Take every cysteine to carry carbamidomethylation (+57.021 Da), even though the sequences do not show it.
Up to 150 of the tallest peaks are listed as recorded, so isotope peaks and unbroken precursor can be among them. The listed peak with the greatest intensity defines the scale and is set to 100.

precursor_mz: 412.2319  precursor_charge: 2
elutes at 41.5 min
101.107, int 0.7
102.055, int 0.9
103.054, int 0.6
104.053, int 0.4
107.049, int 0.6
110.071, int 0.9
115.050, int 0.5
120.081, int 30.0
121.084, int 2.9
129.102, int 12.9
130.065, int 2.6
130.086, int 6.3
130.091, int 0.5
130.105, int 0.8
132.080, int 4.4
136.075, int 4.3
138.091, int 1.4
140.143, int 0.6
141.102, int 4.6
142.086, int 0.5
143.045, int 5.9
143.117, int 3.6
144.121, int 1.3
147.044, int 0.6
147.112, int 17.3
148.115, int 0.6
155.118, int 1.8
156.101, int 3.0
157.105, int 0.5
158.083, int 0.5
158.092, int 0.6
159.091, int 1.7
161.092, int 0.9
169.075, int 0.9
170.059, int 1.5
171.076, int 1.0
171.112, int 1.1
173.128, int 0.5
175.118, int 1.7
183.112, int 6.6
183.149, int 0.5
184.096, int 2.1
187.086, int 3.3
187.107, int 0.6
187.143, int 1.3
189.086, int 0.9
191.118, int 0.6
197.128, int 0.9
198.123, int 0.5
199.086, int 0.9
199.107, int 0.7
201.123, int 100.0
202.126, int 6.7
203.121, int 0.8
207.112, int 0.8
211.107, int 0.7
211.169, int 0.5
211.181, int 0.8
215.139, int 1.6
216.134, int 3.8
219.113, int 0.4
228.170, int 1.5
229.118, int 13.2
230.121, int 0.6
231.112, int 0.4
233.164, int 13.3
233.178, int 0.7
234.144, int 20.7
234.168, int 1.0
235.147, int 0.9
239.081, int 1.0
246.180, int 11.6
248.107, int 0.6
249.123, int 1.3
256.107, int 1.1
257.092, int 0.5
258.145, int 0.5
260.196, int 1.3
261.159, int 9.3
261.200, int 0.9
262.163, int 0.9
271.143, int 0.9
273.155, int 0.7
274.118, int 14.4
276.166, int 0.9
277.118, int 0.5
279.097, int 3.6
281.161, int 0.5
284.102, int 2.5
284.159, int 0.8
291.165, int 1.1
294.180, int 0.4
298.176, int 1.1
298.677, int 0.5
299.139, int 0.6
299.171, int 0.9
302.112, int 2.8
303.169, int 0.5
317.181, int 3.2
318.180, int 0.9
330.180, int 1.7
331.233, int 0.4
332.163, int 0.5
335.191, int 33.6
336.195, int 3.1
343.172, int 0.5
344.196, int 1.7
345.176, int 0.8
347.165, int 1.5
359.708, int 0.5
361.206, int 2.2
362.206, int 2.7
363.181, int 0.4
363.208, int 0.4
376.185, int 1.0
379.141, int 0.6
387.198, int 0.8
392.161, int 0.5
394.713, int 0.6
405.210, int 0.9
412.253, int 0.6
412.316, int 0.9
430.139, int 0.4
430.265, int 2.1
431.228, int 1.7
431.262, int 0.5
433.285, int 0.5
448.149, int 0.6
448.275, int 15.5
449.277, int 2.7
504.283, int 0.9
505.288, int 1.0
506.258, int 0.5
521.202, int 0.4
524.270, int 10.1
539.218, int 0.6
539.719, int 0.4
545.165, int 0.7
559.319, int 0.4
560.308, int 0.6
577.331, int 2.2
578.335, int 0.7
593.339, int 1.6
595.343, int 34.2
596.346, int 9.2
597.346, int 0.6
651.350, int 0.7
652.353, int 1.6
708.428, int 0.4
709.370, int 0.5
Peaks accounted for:
101.107 → imm. K
120.081 → imm. F
121.084 → imm. F isotope
129.102 → y1-H2O
130.086 → y1-NH3
147.112 → y1
148.115 → y1 isotope
161.092 → int(TS-CO)
171.076 → int(TS-H2O)
187.143 → int(IT-CO)
189.086 → int(TS)
197.128 → int(IT-H2O)
201.123 → a2
202.126 → a2 isotope
211.107 → b2-H2O
215.139 → int(IT)
216.134 → y2-H2O
229.118 → b2
230.121 → b2 isotope
233.164 → int(LF-CO)
234.144 → y2
234.168 → int(LF-CO) isotope
235.147 → y2 isotope
261.159 → int(LF)
262.163 → int(LF) isotope
298.176 → y5²⁺
298.677 → y5²⁺ isotope
317.181 → y3-H2O
335.191 → y3
336.195 → y3 isotope
344.196 → int(FIT-H2O)
362.206 → int(FIT)
363.208 → int(FIT) isotope
376.185 → b3
430.265 → y4-H2O
448.275 → y4
449.277 → y4 isotope
577.331 → y5-H2O
578.335 → y5-H2O isotope
595.343 → y5
596.346 → y5 isotope
597.346 → y5 2nd isotope
708.428 → y6
What it could be:
#1 DLFITSK, almost certain
Chemical formula: C38H62N8O12 | Monoisotopic mass: 822.4487 Da | Precursor mass error: +0.6 ppm | Explained intensity: 70% | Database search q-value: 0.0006 | Order taken from the database: none

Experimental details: The sample is from Actinia fragacea. Recorded for this sample: material: nematocysts; extract: SDT buffer protein extract, trypsin digest. Digestion enzyme: trypsin. The mass spectrometer used for acquisition was Q Exactive HF.